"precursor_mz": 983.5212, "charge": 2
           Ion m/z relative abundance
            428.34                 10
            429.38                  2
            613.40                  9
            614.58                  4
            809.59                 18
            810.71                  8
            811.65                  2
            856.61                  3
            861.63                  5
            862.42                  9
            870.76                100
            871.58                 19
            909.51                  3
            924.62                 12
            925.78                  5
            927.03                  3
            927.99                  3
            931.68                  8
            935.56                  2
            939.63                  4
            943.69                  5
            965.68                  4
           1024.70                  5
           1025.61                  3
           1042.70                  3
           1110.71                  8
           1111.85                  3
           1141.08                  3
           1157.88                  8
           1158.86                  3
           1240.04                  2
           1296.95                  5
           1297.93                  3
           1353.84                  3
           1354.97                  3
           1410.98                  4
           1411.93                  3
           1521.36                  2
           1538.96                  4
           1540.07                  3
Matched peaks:
  428.34 y4
  429.38 y4 isotope
  613.40 y6
  614.58 y6 isotope
  809.59 y8
  810.71 y8 isotope
  856.61 b8
  870.76 y17++
  924.62 y9
  943.69 b9
  1024.70 b10-H2O
  1042.70 b10
  1110.71 y11
  1111.85 y11 isotope
  1157.88 b11
  1158.86 b11 isotope
  1240.04 y12
  1296.95 y13
  1297.93 y13 isotope
  1353.84 b13
  1354.97 b13 isotope
  1538.96 b15
  1540.07 b15 isotope
Peptide call: ILPTMNGESVDPVGQPALK
Probability correct: 0.99
Other candidates: none close
Chemical formula: C86H144N22O28S; Matched intensity: 73%; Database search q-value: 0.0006; Neutral mass: 1965.028 Da; Peptide ends: one end was not made by the enzyme

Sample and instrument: Derived from Homo sapiens. Protease: trypsin. Instrument = LTQ Orbitrap Elite; fragmentation = CID. The fragment scans are low resolution (about ±0.5 m/z).